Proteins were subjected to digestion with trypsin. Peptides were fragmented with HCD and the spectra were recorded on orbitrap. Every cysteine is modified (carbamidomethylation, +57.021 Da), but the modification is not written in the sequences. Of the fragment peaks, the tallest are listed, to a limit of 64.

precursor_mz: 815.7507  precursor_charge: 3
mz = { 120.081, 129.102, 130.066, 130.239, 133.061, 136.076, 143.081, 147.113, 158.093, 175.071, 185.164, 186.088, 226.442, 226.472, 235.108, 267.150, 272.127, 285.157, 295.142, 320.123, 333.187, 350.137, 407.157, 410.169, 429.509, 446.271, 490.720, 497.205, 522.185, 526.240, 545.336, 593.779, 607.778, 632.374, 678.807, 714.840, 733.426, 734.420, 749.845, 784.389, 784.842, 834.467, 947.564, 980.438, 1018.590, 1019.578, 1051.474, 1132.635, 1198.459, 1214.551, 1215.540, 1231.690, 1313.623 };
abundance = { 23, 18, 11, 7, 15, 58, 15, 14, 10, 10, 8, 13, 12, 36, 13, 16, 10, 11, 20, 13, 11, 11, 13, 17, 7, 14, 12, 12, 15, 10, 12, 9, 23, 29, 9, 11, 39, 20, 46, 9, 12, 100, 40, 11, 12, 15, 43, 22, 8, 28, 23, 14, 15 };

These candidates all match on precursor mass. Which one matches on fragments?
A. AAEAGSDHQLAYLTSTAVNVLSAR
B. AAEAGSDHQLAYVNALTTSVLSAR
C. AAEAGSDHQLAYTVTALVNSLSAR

The answer is AAEAGSDHQLAYVNALTTSVLSAR, option B. Tally of matched b and y ions: 13 for A, 20 for B and 12 for C.

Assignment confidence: 0.99
Annotated peaks:
| m/z | ion |
|---|---|
| 333.187 | y3 +SAR |
| 446.271 | y4 +L |
| 545.336 | y5 +V |
| 632.374 | y6 +S |
| 733.426 | y7 +T |
| 834.467 | y8 +T |
| 947.564 | y9 +L |
| 1018.590 | y10 +A |
| 1132.635 | y11 +N |
| 1231.690 | y12 +V |
| 143.081 | b2 +AA |
| 272.127 | b3 +E |
| 980.438 | b10 |
| 490.720 | b10++ |
| 1051.474 | b11 +A |
| 526.240 | b11++ |
| 1214.551 | b12 +Y |
| 607.778 | b12++ |
| 1313.623 | b13 +V |
| 749.845 | b15++ +NA |
| 158.093 | y1-NH3 |
| 186.088 | int. NA |
| 235.108 | int. AY |
| 285.157 | int. VNA |
| 136.076 | imm(Y) |